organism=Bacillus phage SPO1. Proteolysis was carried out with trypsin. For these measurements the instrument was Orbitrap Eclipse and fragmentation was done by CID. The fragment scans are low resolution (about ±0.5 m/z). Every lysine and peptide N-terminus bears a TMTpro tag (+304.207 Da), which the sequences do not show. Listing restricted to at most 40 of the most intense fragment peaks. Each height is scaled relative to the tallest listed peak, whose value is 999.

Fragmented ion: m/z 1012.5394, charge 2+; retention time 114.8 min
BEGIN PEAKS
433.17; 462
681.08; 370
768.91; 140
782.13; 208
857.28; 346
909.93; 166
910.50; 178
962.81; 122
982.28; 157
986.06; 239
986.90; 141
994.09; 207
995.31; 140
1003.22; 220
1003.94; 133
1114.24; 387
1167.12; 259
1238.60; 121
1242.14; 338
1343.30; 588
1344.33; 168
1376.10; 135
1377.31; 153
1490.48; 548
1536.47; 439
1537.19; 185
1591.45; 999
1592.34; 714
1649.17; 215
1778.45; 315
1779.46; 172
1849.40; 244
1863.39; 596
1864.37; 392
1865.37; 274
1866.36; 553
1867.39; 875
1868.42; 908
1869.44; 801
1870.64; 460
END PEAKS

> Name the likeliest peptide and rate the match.
  QTFTQQEAANIIEAR - confident

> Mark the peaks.
857.28 is y8; 986.06 is y9 +E; 1114.24 is y10 +Q; 1343.30 is y12 +TQ; 1490.48 is y13 +F; 1591.45 is y14 +T; 433.17 is b1 +Q; 681.08 is b3 +TF; 782.13 is b4 +T; 1167.12 is b7 +QQE; 1536.47 is b11; 1778.45 is b13 +IE; 1003.22 is precursor-H2O(2+); 986.90 is y9 iso1; 1344.33 is y12 iso1; 1592.34 is y14 iso1; 1779.46 is b13 iso1

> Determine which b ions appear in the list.
b1, b3, b4, b7, b11 and b13.

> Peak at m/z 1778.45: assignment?
m/z 1778.45 corresponds to b13, i.e. the first 13 residues (QTFTQQEAANIIE), charge 1+.

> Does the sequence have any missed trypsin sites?
No, none.

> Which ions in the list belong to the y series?
y8, y9, y10, y12, y13 and y14.